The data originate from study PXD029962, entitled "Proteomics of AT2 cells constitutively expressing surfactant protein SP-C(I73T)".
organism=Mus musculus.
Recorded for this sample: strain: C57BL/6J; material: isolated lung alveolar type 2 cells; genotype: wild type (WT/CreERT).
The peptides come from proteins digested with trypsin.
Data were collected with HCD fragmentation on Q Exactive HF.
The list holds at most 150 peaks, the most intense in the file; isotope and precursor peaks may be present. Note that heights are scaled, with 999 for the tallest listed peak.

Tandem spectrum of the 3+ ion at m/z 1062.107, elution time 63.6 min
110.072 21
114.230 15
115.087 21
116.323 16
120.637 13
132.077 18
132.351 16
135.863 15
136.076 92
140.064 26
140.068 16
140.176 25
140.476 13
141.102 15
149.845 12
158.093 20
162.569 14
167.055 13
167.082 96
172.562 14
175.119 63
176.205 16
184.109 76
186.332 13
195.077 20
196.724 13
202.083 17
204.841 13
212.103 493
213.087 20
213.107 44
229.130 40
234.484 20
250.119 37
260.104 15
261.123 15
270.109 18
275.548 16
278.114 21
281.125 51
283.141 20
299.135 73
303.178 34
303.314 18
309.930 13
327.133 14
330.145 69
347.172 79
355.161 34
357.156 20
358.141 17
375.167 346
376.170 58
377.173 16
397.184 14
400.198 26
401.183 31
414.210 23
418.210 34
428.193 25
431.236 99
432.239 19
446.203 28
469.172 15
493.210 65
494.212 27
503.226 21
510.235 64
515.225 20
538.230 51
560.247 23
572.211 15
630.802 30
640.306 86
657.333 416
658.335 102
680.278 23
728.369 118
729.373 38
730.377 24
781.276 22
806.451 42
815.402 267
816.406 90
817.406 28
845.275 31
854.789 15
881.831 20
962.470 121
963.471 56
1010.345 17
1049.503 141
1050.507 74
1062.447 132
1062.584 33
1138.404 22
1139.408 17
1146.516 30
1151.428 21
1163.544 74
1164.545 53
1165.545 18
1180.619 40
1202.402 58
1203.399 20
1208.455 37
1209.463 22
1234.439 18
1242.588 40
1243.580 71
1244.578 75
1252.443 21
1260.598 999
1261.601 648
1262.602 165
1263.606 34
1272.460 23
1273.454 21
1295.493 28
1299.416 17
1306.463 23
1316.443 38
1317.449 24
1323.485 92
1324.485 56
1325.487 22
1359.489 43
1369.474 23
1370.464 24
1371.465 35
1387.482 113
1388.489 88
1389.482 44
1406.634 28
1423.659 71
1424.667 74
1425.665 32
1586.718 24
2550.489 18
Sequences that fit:
- DGPMC[+57.0215]M[+15.9949]HDNQGGAPNYYPNSFSAPEQQR - low, 50%
- DGPM[+15.9949]C[+57.0215]MHDNQGGAPNYYPNSFSAPEQQR - low, 45%
The site of the modification is ambiguous.
Peak annotations for the leading candidate:
110.072: immonium H
136.076: immonium Y
158.093: y1-NH3
175.119: y1
184.109: int. PN-CO
202.083: int. NS
212.103: int. PN
213.107: int. PN+i
250.119: int. NY-CO
261.123: int. YP
270.109: b3
278.114: int. NY
281.125: int. PNS-H2O
283.141: int. APN
299.135: int. PNS
303.178: y2
327.133: int. YY
355.161: int. PEQ
375.167: int. PNY
376.170: int. PNY+i
377.173: int. PNY+2i
414.210: y3-NH3
431.236: y3
432.239: y3+i
446.203: int. APNY
538.230: int. PNYY
630.802: y11²⁺
640.306: y5-NH3
657.333: y5
658.335: y5+i
728.369: y6
729.373: y6+i
730.377: y6+2i
781.276: b7-CH4SO
815.402: y7
816.406: y7+i
817.406: y7+2i
845.275: b7
962.470: y8
963.471: y8+i
1010.345: b9-CH4SO
1049.503: y9
1050.507: y9+i
1138.404: b10-CH4SO
1139.408: b10-CH4SO+i
1146.516: y10-NH3
1163.544: y10
1164.545: y10+i
1165.545: y10+2i
1202.402: b10
1203.399: b10+i
1242.588: y11-H2O
1243.580: y11-NH3
1244.578: y11-NH3+i
1252.443: b12-CH4SO
1260.598: y11
1261.601: y11+i
1262.602: y11+2i
1263.606: y11+3i
1299.416: b12-NH3
1316.443: b12
1317.449: b12+i
1323.485: b13-CH4SO
1324.485: b13-CH4SO+i
1325.487: b13-CH4SO+2i
1359.489: a13
1369.474: b13-H2O
1370.464: b13-NH3
1371.465: b13-NH3+i
1387.482: b13
1388.489: b13+i
1389.482: b13+2i
1406.634: y12-NH3
1423.659: y12
1424.667: y12+i
1425.665: y12+2i
1586.718: y13